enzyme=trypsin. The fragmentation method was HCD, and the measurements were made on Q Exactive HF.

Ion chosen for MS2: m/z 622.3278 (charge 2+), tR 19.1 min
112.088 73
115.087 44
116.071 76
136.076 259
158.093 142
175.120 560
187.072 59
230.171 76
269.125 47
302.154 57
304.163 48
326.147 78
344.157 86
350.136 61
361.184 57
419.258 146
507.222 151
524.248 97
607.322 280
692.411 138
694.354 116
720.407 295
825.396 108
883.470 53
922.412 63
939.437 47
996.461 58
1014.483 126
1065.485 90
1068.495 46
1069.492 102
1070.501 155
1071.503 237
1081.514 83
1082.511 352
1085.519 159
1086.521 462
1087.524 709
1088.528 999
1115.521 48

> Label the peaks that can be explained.
- y1, 175.120
- b4, 720.407
- b3, 607.322
- imm(Y), 136.076
- y4-NH3, 507.222
- b1, 419.258
- y1-NH3, 158.093
- a4, 692.411
- y6, 694.354
- y7, 825.396
- y4, 524.248
- y3-NH3, 344.157
- imm(R-NH3), 112.088
- internal-YGE, 350.136
- internal-MGL, 302.154
- y3, 361.184
- b5, 883.470
- y2, 304.163

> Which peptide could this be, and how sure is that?
#1 (tmtpro)-NMGLYGER	firm

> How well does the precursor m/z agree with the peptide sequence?
Compared with the calculated m/z (622.3249), the error amounts to +4.7 ppm.

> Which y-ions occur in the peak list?
y1, y2, y3, y4, y6 and y7.

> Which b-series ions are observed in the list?
b1, b3, b4 and b5.